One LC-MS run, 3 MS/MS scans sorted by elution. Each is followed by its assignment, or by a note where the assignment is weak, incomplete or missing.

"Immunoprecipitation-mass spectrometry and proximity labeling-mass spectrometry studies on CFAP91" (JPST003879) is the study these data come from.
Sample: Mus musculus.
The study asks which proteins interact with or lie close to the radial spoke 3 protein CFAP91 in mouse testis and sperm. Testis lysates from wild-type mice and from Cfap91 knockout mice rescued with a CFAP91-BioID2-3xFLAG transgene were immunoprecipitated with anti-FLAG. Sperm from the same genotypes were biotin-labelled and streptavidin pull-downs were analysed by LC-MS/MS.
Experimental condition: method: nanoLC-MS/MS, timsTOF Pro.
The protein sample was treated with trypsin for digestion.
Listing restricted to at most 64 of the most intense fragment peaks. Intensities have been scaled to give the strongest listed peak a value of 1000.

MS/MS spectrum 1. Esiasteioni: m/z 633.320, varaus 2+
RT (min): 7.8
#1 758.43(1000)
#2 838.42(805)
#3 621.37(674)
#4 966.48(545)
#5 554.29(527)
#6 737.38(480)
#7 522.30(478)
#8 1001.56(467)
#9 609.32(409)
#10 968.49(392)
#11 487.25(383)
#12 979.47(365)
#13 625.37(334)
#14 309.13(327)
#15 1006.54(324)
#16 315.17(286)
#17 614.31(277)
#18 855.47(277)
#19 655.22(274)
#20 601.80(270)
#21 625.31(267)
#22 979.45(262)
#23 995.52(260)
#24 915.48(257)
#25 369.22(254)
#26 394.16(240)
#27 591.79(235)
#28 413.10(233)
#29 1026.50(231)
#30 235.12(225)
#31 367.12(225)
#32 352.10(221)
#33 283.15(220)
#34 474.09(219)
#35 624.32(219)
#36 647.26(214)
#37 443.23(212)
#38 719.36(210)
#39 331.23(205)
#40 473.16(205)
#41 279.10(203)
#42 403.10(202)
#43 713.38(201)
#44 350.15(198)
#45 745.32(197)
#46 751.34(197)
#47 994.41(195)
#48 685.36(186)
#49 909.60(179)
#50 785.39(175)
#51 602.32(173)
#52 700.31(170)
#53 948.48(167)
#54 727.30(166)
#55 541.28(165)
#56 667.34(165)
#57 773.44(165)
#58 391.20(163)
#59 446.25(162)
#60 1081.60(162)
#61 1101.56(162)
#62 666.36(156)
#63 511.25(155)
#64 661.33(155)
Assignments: none made
Candidates: unassigned
Precursor neutral mass: 1264.625 Da

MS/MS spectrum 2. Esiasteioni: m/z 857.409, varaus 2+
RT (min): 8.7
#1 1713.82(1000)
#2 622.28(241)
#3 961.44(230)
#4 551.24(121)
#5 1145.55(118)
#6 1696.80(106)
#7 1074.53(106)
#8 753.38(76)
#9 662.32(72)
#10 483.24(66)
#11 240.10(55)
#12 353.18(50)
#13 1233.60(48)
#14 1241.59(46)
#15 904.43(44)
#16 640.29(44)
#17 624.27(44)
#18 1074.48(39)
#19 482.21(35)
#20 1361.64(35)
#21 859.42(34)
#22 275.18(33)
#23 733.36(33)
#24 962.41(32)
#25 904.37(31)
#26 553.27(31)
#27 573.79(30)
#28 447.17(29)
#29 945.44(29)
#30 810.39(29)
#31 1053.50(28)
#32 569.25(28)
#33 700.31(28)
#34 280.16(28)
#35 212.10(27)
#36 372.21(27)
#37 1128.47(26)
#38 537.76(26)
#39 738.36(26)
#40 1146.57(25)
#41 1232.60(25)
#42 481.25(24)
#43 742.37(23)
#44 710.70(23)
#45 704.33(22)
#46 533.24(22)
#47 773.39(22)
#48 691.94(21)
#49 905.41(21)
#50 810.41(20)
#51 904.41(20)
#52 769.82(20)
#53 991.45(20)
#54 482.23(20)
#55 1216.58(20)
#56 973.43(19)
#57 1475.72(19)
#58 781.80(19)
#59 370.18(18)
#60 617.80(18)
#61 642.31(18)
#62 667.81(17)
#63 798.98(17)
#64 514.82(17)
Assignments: none made
Candidates: no reliable match
Precursor neutral mass: 1712.803 Da

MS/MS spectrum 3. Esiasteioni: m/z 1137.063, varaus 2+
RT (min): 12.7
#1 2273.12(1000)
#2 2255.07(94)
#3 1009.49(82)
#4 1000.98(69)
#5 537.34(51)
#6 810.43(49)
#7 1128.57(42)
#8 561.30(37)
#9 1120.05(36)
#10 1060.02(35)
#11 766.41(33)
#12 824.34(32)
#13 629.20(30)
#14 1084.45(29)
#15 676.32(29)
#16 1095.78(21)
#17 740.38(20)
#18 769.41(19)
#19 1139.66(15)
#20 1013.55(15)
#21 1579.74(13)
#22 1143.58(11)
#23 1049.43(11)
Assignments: none made
Candidates: unassigned
Precursor neutral mass: 2272.111 Da